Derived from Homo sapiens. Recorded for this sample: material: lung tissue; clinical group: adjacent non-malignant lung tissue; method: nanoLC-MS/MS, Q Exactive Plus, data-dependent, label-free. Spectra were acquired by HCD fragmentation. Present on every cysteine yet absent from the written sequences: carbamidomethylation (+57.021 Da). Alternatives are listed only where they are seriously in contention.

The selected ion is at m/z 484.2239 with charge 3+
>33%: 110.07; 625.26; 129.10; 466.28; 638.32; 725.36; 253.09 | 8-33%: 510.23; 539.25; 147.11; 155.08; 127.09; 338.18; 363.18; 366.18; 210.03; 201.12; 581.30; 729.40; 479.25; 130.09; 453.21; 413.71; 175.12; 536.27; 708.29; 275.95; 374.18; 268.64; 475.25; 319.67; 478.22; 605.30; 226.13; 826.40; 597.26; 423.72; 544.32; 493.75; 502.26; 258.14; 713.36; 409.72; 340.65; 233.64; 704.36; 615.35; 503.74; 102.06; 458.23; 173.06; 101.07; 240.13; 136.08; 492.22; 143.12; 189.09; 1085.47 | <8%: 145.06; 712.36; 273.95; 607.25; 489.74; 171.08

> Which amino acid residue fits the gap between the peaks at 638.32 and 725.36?
Measured gap 87.04 versus residue mass 87.03: a match to serine (S).

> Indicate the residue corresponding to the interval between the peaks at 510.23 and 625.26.
Observed 115.03, residue mass 115.03, matched to aspartate (D).

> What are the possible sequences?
{"HDISGDTSGDYRK": 0.99}

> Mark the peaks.
y1 147.11 | y3 466.28 | y3++ 233.64 | y4 581.30 | y5 638.32 | y5++ 319.67 | y6 725.36 | y6++ 363.18 | y7 826.40 | y7++ 413.71 | y10 1085.47 | b2 253.09 | b3 366.18 | b4 453.21 | b5 510.23 | b6 625.26 | y1-H2O 129.10 | y1-NH3 130.09 | b5-H2O 492.22 | b6-H2O 607.25 | b7-H2O 708.29 | a3 338.18 | a6 597.26 | prec-H2O+++ 478.22 | int(SG) 145.06 | int(TS-H2O) 171.08 | int(GD) 173.06 | int(TS) 189.09 | int(IS) 201.12 | int(ISG) 258.14 | imm H 110.07 | imm Y 136.08

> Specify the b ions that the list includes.
b2, b3, b4, b5 and b6.